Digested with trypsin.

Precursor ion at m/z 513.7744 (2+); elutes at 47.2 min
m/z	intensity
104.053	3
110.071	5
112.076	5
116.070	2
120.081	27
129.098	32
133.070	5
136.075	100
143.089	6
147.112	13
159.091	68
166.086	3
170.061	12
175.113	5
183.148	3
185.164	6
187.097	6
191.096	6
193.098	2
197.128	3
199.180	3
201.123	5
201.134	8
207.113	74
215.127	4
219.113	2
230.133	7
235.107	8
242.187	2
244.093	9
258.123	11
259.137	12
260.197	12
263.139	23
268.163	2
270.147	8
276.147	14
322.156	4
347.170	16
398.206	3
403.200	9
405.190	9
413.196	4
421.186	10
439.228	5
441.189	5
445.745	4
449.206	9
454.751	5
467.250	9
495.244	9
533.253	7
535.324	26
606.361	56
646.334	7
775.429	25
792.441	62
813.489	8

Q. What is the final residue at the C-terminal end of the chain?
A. It is lysine (K).

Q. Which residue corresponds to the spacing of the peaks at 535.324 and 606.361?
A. Observed difference: 71.037. Matching residue: alanine (A). Residue mass: 71.037.

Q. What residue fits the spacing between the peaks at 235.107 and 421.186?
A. Measured gap 186.079 versus residue mass 186.079: a match to tryptophan (W).

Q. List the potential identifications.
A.
#1 AYWAFQLK - 95%

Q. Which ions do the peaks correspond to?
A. 120.081 F immonium; 136.075 Y immonium; 147.112 y1; 159.091 W immonium; 207.113 a2; 219.113 internal-AF; 235.107 b2; 242.187 y2-H2O; 258.123 internal-WA; 260.197 y2; 268.163 y4^2; 347.170 internal-AFQ; 405.190 internal-WAF; 421.186 b3; 533.253 internal-WAFQ; 535.324 y4; 606.361 y5; 792.441 y6

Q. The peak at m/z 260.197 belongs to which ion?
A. The ion at m/z 260.197 is y2, corresponding to the last 2 residues (LK), charge 1+.